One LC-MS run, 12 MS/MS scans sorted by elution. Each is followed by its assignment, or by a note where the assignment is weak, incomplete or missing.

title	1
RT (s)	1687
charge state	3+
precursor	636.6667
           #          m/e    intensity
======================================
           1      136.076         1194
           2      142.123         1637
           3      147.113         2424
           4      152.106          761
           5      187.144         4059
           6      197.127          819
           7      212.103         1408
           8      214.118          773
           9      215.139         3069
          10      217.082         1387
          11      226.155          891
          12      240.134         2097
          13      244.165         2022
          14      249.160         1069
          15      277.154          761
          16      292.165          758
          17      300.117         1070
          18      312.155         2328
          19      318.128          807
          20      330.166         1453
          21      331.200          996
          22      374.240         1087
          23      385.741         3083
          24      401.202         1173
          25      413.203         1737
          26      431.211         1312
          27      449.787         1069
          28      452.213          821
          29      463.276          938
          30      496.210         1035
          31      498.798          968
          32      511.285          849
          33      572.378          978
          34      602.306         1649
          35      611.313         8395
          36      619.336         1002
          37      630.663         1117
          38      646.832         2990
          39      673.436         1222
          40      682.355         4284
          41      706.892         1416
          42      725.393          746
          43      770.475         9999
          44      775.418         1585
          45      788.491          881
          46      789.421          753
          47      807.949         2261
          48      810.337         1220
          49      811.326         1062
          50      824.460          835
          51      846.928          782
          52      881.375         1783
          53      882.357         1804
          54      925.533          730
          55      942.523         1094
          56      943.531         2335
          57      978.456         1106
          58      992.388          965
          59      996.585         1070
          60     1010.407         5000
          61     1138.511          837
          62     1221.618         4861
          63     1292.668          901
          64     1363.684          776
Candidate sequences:
1. LTDTIAAPNADVKEHSPK via the M+1 peak [99%]
Explained intensity: 51%
Annotated peaks: 147.113 = y(1), 244.165 = y(2), 331.200 = y(3), 725.393 = y(6), 824.460 = y(7), 1221.618 = y(11), 611.313 = y(11)++, 1292.668 = y(12), 646.832 = y(12)++, 1363.684 = y(13), 682.355 = y(13)++, 789.421 = y(15)++, 846.928 = y(16)++, 215.139 = b(2), 330.166 = b(3), 431.211 = b(4), 226.155 = y(2)-H2O, 602.306 = y(11)-H2O++, 197.127 = b(2)-H2O, 312.155 = b(3)-H2O, 413.203 = b(4)-H2O, 187.144 = a(2), 630.663 = p-NH3+++, 212.103 = internal PN, 217.082 = internal TD, 240.134 = internal AAP, 300.117 = internal TDT-H2O, 318.128 = internal TDT, 401.202 = internal DTIA

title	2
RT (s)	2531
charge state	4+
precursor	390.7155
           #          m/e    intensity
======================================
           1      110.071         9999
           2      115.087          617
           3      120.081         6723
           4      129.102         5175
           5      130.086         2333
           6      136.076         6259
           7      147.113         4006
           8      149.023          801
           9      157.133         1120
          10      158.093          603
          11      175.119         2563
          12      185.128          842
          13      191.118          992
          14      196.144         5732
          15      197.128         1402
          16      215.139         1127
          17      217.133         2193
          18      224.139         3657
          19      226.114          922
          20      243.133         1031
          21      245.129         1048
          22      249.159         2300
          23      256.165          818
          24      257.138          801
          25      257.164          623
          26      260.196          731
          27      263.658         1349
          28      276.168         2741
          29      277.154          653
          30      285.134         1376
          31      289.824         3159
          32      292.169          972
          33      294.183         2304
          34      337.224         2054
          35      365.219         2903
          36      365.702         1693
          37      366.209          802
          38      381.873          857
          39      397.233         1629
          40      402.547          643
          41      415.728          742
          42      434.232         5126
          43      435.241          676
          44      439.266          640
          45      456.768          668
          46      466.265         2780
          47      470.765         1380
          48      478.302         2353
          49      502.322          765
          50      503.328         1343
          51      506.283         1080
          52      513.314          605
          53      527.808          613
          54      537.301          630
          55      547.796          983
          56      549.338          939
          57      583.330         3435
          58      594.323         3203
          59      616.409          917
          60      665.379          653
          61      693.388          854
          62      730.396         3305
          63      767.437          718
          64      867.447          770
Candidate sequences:
1. QLLE(-18.01)AGVHFGHLTR [80%]
Annotated peaks: 175.119 = y(1), 276.168 = y(2), 263.658 = y(4)++, 583.330 = y(5), 292.169 = y(5)++, 730.396 = y(6), 365.702 = y(6)++, 434.232 = y(7)++, 289.824 = y(7)+++, 547.796 = y(10)++, 402.547 = y(11)+++, 466.265 = b(4), 537.301 = b(5), 594.323 = b(6), 693.388 = b(7), 415.728 = b(8)++, 158.093 = y(1)-NH3, 224.139 = b(2)-H2O, 337.224 = b(3)-H2O, 197.128 = internal LT-H2O, 215.139 = internal LT, 257.138 = internal HF-CO, 285.134 = internal HF, 110.071 = immonium H, 120.081 = immonium F

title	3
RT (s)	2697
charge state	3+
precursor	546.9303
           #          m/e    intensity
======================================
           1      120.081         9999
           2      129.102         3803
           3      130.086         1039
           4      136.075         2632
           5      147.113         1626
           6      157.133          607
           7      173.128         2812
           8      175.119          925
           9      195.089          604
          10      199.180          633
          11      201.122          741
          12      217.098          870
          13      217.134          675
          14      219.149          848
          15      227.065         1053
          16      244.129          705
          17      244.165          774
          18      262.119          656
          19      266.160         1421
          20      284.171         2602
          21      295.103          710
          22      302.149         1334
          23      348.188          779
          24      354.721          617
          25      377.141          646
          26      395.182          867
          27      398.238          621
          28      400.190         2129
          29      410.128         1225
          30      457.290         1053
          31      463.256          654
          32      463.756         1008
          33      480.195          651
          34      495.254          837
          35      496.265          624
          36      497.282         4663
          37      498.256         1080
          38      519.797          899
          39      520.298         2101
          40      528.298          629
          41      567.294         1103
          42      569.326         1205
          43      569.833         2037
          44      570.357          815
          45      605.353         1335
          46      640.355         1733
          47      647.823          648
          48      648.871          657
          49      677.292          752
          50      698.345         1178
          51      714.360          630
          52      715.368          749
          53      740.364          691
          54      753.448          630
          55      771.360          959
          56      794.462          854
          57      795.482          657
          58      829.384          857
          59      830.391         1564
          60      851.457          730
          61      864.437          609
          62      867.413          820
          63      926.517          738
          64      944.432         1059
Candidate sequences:
1. ATFVFGQM(+15.99)NEPPGAR via the M+1 peak [60%]
Annotated peaks: 175.119 = y(1), 497.282 = y(5), 740.364 = y(7), 302.149 = b(3)-H2O, 480.195 = internal FGQM(+15.99), 120.081 = immonium F

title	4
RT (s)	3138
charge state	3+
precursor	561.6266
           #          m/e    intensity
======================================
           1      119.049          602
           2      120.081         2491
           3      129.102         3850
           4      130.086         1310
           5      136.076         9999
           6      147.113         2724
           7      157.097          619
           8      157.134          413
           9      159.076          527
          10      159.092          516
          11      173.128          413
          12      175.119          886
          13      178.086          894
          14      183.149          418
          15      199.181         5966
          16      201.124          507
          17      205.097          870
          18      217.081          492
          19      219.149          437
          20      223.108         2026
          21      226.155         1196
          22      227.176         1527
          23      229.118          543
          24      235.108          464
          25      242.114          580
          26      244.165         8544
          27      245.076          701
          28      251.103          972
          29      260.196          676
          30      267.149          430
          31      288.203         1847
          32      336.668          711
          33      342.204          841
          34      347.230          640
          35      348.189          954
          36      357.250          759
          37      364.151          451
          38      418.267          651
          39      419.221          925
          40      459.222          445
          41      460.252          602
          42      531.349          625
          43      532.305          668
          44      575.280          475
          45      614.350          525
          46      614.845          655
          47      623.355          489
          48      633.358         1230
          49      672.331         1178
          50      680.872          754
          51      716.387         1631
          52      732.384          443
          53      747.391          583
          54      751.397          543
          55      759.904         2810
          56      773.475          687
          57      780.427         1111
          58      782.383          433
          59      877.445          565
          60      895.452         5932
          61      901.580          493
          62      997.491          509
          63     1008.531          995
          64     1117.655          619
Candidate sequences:
1. YSADQSEKEILASLK via the M+1 peak [99%]
Explained intensity: 39%
Annotated peaks: 147.113 = y(1), 260.196 = y(2), 347.230 = y(3), 418.267 = y(4), 531.349 = y(5), 773.475 = y(7), 901.580 = y(8), 1117.655 = y(10), 623.355 = y(11)++, 680.872 = y(12)++, 716.387 = y(13)++, 759.904 = y(14)++, 251.103 = b(2), 129.102 = y(1)-H2O, 130.086 = y(1)-NH3, 201.124 = y(4)-NH3++, 614.350 = y(11)-H2O++, 614.845 = y(11)-NH3++, 751.397 = y(14)-NH3++, 223.108 = a(2), 136.076 = immonium Y

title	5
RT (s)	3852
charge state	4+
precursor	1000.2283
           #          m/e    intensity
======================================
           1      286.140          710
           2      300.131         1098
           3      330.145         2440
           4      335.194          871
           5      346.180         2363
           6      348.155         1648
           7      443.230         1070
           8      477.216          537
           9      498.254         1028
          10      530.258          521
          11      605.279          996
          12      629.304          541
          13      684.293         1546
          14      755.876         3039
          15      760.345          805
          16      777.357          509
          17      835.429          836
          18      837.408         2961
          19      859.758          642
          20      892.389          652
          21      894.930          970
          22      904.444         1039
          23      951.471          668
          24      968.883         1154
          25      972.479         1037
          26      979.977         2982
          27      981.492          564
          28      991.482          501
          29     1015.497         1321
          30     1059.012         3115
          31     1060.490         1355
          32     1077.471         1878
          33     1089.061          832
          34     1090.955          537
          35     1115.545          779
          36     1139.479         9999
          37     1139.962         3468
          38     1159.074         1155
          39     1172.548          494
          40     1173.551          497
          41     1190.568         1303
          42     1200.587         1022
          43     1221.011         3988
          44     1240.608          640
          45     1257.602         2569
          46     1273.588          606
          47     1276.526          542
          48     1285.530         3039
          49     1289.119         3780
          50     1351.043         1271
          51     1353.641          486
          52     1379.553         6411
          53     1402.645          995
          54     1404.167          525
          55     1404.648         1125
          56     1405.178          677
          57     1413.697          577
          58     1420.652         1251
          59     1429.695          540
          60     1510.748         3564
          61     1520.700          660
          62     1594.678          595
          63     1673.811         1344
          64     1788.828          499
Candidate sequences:
1. TMLMQTADGQITEPYSISAGLDYPGVGPMHSHLYTSK via the M+1 peak [99%]
Explained intensity: 56%
Annotated peaks: 335.194 = y(3), 498.254 = y(4), 835.429 = y(7), 972.479 = y(8), 1200.587 = y(10), 1257.602 = y(11), 629.304 = y(11)++, 1413.697 = y(13), 1510.748 = y(14), 755.876 = y(14)++, 1673.811 = y(15), 837.408 = y(15)++, 1788.828 = y(16), 894.930 = y(16)++, 951.471 = y(17)++, 979.977 = y(18)++, 1015.497 = y(19)++, 1059.012 = y(20)++, 1115.545 = y(21)++, 1159.074 = y(22)++, 1240.608 = y(23)++, 1289.119 = y(24)++, 859.758 = y(24)+++, 1353.641 = y(25)++, 1404.167 = y(26)++, 346.180 = b(3), 477.216 = b(4), 605.279 = b(5), 777.357 = b(7), 892.389 = b(8), 1077.471 = b(10), 1190.568 = b(11), 1420.652 = b(13), 760.345 = b(7)-NH3, 1172.548 = b(11)-H2O, 1273.588 = b(12)-H2O, 1402.645 = b(13)-H2O, 286.140 = internal GLD, 330.145 = internal PYS-H2O, 348.155 = internal PYS, 1173.551 = b(11)-H2O 13C

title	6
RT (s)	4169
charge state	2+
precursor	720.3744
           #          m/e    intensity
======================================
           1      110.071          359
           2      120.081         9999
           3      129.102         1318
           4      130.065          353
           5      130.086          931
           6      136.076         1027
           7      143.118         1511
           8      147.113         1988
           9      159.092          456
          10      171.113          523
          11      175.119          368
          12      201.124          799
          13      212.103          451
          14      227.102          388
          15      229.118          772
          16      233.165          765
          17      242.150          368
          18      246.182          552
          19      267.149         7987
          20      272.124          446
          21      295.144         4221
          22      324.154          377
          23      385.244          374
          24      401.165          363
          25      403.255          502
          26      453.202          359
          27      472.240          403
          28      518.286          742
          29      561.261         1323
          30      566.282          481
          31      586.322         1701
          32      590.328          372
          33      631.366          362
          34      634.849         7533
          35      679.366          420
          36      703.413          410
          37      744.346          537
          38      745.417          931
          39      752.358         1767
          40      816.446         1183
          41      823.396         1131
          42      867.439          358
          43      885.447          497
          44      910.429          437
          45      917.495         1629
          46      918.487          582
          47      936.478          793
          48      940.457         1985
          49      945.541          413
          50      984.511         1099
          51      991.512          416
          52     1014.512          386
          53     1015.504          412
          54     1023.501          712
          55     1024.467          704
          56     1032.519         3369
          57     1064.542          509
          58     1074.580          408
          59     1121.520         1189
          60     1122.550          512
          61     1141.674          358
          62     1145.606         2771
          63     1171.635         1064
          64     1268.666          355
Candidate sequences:
1. FFIDTANLDE(+14.02)IK [90%]
Precursor mass error: -0.1 ppm
Explained intensity: 51%
Annotated peaks: 147.113 = y(1), 403.255 = y(3), 518.286 = y(4), 631.366 = y(5), 816.446 = y(7), 917.495 = y(8), 1032.519 = y(9), 1145.606 = y(10), 295.144 = b(2), 129.102 = y(1)-H2O, 130.086 = y(1)-NH3, 385.244 = y(3)-H2O, 1014.512 = y(9)-H2O, 1015.504 = y(9)-NH3, 267.149 = a(2), 201.124 = internal ID-CO, 229.118 = internal ID, 120.081 = immonium F

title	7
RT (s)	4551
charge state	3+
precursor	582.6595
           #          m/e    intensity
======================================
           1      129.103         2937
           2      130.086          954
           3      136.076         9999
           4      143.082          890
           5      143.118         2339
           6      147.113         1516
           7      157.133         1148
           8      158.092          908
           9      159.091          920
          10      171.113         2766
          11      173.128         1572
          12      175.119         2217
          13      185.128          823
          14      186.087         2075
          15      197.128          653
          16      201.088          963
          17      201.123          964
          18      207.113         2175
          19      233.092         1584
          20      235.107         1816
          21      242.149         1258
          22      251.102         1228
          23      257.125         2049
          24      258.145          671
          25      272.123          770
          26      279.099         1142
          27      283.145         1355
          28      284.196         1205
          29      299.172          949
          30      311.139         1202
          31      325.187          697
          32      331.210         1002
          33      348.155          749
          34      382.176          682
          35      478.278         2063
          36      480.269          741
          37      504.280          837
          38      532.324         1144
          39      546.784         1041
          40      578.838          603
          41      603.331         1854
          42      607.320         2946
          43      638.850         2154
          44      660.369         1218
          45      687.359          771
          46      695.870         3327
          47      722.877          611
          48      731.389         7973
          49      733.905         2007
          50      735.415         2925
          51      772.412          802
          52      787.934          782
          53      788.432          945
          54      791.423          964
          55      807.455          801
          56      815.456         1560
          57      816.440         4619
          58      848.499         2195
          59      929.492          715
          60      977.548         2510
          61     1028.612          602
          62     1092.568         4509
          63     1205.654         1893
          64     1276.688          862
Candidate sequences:
1. LGIANALDELKEFGVR via the M+1 peak [99%]
Explained intensity: 58%
Annotated peaks: 175.119 = y(1), 331.210 = y(3), 478.278 = y(4), 607.320 = y(5), 735.415 = y(6), 848.499 = y(7), 977.548 = y(8), 1092.568 = y(9), 546.784 = y(9)++, 1205.654 = y(10), 603.331 = y(10)++, 1276.688 = y(11), 638.850 = y(11)++, 695.870 = y(12)++, 731.389 = y(13)++, 787.934 = y(14)++, 816.440 = y(15)++, 171.113 = b(2), 284.196 = b(3), 158.092 = y(1)-NH3, 480.269 = y(8)-H2O++, 687.359 = y(12)-NH3++, 722.877 = y(13)-NH3++, 143.118 = a(2), 157.133 = internal IA-CO, 185.128 = internal IA, 186.087 = internal AN, 242.149 = internal GIA, 257.125 = internal ANA, 258.145 = internal KE, 299.172 = internal IAN, 788.432 = y(14)++ 13C

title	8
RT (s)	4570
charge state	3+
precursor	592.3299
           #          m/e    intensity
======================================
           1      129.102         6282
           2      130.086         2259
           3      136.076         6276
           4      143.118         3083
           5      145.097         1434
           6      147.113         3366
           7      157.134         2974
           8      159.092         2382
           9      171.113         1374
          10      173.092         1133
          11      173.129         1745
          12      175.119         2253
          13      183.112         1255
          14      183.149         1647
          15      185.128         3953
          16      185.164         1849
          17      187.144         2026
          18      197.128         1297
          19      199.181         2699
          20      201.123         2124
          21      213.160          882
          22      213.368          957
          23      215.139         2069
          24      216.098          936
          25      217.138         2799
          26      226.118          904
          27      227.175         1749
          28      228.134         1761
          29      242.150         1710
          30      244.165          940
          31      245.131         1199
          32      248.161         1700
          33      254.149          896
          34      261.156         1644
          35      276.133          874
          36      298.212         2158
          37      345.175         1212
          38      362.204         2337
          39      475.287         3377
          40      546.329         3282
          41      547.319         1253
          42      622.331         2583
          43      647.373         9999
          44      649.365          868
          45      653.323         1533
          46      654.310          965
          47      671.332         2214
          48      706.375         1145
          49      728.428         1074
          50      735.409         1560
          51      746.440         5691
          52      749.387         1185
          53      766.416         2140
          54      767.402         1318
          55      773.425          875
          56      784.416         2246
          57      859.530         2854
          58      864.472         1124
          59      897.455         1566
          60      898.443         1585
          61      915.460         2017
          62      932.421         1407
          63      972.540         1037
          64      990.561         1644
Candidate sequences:
1. ELLNNSLMLVTALNTK via the M+1 peak [99%]
Explained intensity: 65%
Annotated peaks: 147.113 = y(1), 248.161 = y(2), 362.204 = y(3), 475.287 = y(4), 546.329 = y(5), 647.373 = y(6), 746.440 = y(7), 859.530 = y(8), 990.561 = y(9), 671.332 = b(6), 784.416 = b(7), 915.460 = b(8), 129.102 = y(1)-H2O, 130.086 = y(1)-NH3, 345.175 = y(3)-NH3, 173.092 = y(3)-NH3++, 728.428 = y(7)-H2O, 653.323 = b(6)-H2O, 654.310 = b(6)-NH3, 767.402 = b(7)-NH3, 897.455 = b(8)-H2O, 898.443 = b(8)-NH3, 215.139 = a(2), 157.134 = internal AL-CO, 173.129 = internal SL-CO, 183.112 = internal SL-H2O, 185.128 = internal AL, 185.164 = internal LV-CO, 199.181 = internal LL-CO, 201.123 = internal SL, 213.160 = internal LV, 216.098 = internal NT, 217.138 = internal LM-CO, 227.175 = internal LL, 228.134 = internal LN, 245.131 = internal LM

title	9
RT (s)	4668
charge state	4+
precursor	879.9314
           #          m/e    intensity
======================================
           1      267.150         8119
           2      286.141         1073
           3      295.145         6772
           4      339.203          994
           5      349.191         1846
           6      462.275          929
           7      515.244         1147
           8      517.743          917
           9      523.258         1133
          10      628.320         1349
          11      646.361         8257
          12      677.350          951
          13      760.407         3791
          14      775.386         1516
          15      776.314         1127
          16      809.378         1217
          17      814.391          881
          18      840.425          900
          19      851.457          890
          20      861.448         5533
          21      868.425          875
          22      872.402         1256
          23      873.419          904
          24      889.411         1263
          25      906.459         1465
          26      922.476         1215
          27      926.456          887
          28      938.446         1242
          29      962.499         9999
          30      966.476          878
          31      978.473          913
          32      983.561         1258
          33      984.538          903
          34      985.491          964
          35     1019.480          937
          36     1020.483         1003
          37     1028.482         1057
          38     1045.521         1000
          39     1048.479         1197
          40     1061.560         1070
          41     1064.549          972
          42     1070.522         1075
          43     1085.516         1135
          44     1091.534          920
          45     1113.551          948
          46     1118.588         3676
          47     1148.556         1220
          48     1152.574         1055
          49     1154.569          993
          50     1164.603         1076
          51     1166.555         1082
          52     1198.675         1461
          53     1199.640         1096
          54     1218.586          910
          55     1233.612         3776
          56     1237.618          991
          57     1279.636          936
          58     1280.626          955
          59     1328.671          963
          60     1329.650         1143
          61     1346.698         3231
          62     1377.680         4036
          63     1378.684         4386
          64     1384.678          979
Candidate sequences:
1. FFIDTANLDEIKEAQDM(+15.99)GILDGVTTNPSLMAK via the M+3 peak [65%]
2. FFIDTANLDEIKEAQ(+0.98)DM(+15.99)GILDGVTTNPSLMAK via the M+2 peak [35%]
Either deamidation, or the instrument picked a heavier isotope.
Annotated peaks (top candidate): 349.191 = y(3), 462.275 = y(4), 646.361 = y(6), 760.407 = y(7), 861.448 = y(8), 962.499 = y(9), 1061.560 = y(10), 1118.588 = y(11), 1233.612 = y(12), 1346.698 = y(13), 295.145 = b(2), 523.258 = b(4), 809.378 = b(7), 922.476 = b(8), 1166.555 = b(10), 1279.636 = b(11), 868.425 = b(15)++, 1377.680 = b(25)++, 1328.671 = y(13)-H2O, 1329.650 = y(13)-NH3, 1019.480 = b(9)-H2O, 1020.483 = b(9)-NH3, 1218.586 = b(22)-NH3++, 267.150 = a(2), 286.141 = internal LDG

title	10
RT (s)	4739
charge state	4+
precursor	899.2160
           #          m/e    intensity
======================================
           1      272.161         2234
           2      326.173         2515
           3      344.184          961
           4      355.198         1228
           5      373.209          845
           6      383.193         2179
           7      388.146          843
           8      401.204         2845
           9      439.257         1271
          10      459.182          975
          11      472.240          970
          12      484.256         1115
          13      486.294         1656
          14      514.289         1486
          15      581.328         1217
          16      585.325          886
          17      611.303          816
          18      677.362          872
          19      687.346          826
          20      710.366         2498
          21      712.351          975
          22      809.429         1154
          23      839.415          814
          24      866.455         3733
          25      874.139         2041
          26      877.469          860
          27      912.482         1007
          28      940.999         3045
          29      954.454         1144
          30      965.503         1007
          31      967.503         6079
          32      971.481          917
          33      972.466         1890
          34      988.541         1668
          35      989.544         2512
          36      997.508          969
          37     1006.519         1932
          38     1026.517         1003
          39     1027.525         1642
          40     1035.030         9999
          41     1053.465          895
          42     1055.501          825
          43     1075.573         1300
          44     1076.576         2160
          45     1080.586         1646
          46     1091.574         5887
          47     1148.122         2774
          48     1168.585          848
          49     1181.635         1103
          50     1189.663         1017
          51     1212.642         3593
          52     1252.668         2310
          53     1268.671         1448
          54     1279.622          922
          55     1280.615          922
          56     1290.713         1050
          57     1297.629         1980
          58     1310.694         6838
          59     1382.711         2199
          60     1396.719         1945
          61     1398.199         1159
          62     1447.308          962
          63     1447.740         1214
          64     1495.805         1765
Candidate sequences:
1. IETGIANTGDPVEIIGMGAEKLNSTITGVEMFRK via the M+2 peak [99%]
Explained intensity: 76%
Annotated peaks: 581.328 = y(4), 710.366 = y(5), 809.429 = y(6), 866.455 = y(7), 967.503 = y(8), 484.256 = y(8)++, 1080.586 = y(9), 1181.635 = y(10), 1268.671 = y(11), 1382.711 = y(12), 1495.805 = y(13), 912.482 = y(16)++, 940.999 = y(17)++, 1006.519 = y(18)++, 1035.030 = y(19)++, 1091.574 = y(20)++, 1148.122 = y(21)++, 1212.642 = y(22)++, 1310.694 = y(24)++, 874.139 = y(24)+++, 1396.719 = y(26)++, 344.184 = b(3), 401.204 = b(4), 514.289 = b(5), 585.325 = b(6), 972.466 = b(10), 1168.585 = b(12), 1297.629 = b(13), 997.508 = y(18)-H2O++, 1026.517 = y(19)-NH3++, 326.173 = b(3)-H2O, 383.193 = b(4)-H2O, 954.454 = b(10)-H2O, 1279.622 = b(13)-H2O, 373.209 = a(4), 486.294 = a(5), 272.161 = internal TGI, 388.146 = internal NTGD, 439.257 = internal PVEI, 1280.615 = b(13)-H2O 13C

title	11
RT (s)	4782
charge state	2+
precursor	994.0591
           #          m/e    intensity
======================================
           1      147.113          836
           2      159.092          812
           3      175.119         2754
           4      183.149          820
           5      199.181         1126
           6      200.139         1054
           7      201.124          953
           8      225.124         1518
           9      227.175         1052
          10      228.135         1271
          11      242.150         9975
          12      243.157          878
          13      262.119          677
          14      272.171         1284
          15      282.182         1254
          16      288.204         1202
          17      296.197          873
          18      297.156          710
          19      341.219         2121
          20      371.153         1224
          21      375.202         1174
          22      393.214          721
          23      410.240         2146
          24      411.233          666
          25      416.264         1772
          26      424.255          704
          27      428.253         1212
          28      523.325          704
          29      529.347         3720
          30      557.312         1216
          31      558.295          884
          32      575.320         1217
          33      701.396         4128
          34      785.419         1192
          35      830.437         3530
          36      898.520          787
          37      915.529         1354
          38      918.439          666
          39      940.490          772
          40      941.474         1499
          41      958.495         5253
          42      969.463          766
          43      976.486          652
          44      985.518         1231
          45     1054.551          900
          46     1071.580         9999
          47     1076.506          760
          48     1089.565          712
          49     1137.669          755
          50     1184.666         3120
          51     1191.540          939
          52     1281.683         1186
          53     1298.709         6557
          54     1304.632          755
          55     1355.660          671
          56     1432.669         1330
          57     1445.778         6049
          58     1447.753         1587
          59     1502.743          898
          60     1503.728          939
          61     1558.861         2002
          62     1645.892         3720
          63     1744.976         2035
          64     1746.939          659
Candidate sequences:
1. IQVSLFNILQEGDIQIR via the M+1 peak [99%]
Explained intensity: 76%
Annotated peaks: 175.119 = y(1), 288.204 = y(2), 416.264 = y(3), 529.347 = y(4), 701.396 = y(6), 830.437 = y(7), 958.495 = y(8), 1071.580 = y(9), 1184.666 = y(10), 1298.709 = y(11), 1445.778 = y(12), 1558.861 = y(13), 1645.892 = y(14), 1744.976 = y(15), 242.150 = b(2), 341.219 = b(3), 428.253 = b(4), 915.529 = b(8), 940.490 = y(8)-H2O, 941.474 = y(8)-NH3, 1054.551 = y(9)-NH3, 1281.683 = y(11)-NH3, 225.124 = b(2)-NH3, 410.240 = b(4)-H2O, 523.325 = b(5)-H2O, 785.419 = b(7)-NH3, 199.181 = internal IL-CO, 200.139 = internal QV-CO, 201.124 = internal SL, 227.175 = internal IL, 228.135 = internal QV, 262.119 = internal FN, 375.202 = internal LFN

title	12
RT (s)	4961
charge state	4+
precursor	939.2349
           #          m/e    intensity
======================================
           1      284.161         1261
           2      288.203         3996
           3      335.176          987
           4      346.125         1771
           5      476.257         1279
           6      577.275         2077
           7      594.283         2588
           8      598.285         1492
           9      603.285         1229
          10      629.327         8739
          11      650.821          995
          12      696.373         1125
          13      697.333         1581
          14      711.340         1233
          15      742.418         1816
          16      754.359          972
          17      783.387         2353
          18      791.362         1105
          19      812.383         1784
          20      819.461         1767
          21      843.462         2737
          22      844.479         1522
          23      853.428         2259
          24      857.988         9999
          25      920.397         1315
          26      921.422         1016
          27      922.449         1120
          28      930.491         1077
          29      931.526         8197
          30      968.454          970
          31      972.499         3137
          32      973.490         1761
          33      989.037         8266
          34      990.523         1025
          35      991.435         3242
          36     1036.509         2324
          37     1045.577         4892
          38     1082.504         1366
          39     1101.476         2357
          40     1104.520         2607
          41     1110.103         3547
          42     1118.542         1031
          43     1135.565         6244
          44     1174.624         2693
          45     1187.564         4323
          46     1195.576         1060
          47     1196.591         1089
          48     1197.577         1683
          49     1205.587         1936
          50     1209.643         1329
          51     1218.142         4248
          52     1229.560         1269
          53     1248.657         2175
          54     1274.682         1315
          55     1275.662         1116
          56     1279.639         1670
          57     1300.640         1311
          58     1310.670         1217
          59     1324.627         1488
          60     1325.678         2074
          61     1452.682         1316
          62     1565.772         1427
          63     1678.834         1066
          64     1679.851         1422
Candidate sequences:
1. FGVAETADEALTLSEELDFPLLVRPSYVLGGQGMK via the M+1 peak [90%]
Explained intensity: 45%
Annotated peaks: 335.176 = y(3), 577.275 = y(6), 696.373 = y(13)++, 857.988 = y(16)++, 931.526 = y(17)++, 989.037 = y(18)++, 1045.577 = y(19)++, 1110.103 = y(20)++, 1174.624 = y(21)++, 1218.142 = y(22)++, 1274.682 = y(23)++, 791.362 = b(8), 920.397 = b(9), 991.435 = b(10), 1104.520 = b(11), 1205.587 = b(12), 1275.662 = y(12)-NH3, 1209.643 = y(22)-NH3++, 1187.564 = b(12)-H2O, 1300.640 = b(13)-H2O, 346.125 = internal SEE

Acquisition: Biological source: Maribacter sp. MAR_2009_72. Sample conditions: strain: MAR_2009_72 (DSM 29384); material: cells; medium: HaHa_100V with 0.3 g/L casamino acids; treatment: galactose; dose: 2 g/L; time: harvest at OD600 0.25. The proteins underwent trypsin digestion. Spectra were recorded on Q Exactive HF using HCD fragmentation.